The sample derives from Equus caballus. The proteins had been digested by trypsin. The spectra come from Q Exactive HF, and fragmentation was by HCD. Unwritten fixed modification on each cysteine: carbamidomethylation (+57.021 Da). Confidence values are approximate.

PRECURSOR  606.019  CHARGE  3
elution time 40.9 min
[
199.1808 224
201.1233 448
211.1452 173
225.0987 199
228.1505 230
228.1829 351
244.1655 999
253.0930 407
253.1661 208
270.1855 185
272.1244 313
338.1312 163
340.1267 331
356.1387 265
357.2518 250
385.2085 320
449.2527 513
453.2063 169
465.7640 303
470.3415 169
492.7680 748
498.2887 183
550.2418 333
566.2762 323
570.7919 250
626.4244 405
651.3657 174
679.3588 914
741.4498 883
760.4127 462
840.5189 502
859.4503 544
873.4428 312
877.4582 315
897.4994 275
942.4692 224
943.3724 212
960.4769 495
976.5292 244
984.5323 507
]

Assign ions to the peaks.
244.1655 is y2 | 679.3588 is b6 | 741.4498 is y7 | 859.4503 is b8-H2O | 840.5189 is y8 | 201.1233 is internal TV | 626.4244 is y6 | 566.2762 is b5 | 385.2085 is internal DGVL | 877.4582 is b8 | 272.1244 is internal VDG | 356.1387 is b3 | 357.2518 is y3 | 976.5292 is b9 | 225.0987 is internal SH | 651.3657 is a6 | 211.1452 is internal PL | 338.1312 is b3-H2O

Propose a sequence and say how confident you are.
{"MSHPLLPTVVDGVLLPK": 0.99}